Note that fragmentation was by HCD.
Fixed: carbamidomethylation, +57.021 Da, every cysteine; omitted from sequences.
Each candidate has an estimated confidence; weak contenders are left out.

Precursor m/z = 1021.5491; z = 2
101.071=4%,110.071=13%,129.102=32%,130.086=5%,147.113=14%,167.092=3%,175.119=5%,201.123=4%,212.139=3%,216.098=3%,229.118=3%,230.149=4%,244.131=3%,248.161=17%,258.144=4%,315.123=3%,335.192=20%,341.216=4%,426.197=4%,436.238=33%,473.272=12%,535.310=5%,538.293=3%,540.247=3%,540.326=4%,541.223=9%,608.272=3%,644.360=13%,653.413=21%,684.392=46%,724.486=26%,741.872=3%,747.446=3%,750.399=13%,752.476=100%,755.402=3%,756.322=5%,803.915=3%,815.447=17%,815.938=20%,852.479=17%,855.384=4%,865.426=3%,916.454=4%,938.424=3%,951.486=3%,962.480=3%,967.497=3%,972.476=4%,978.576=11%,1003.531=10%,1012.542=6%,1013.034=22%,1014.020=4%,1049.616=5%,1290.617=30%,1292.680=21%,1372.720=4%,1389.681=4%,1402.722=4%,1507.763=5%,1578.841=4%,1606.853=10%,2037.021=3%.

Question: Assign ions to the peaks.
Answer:
101.071	Q immonium
129.102	y1-H2O
130.086	y1-NH3
147.113	y1
201.123	VT internal
216.098	SQ internal
230.149	y2-H2O
248.161	y2
335.192	y3
426.197	PEAQ internal
436.238	y4
535.310	y5
540.326	b6
541.223	PEAQD internal
653.413	b7
724.486	a8
750.399	y7
752.476	b8
865.426	y8
978.576	b10
1012.542	precursor-H2O²⁺
1013.034	precursor-NH3²⁺
1049.616	b11
1290.617	y12
1292.680	b13
1389.681	y13
1606.853	b16

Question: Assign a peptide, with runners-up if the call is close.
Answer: RLGAAALVPEAQDSQVTSTK, probability 0.99

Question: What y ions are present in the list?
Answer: y1, y2, y3, y4, y5, y7, y8, y12 and y13.